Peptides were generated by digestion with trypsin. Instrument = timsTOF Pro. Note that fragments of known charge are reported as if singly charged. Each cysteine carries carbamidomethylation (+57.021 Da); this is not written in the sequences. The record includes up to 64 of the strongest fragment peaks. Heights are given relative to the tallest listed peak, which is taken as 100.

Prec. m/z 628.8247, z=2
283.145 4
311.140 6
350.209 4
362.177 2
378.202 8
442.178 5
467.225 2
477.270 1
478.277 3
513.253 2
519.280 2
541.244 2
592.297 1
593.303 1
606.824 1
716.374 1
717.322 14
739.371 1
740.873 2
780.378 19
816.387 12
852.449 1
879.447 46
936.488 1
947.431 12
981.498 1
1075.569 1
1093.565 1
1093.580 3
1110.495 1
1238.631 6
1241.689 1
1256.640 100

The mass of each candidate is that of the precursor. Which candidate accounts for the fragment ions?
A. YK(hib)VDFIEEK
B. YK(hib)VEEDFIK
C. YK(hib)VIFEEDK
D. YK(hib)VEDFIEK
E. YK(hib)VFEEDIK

Candidate A: YK(hib)VDFIEEK. The matched b and y ions number 9 for A, 5 for B, 5 for C, 6 for D and 5 for E.

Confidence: strong, 90%
Labelled peaks:
y6	780.378
y7 +V	879.447
y8 +K(hib)	1093.580
b2 +YK(hib)	378.202
b3 +V	477.270
b4 +D	592.297
b5 +F	739.371
b6 +I	852.449
b7 +E	981.498
y8-H2O	1075.569
a2	350.209
precursor	1256.640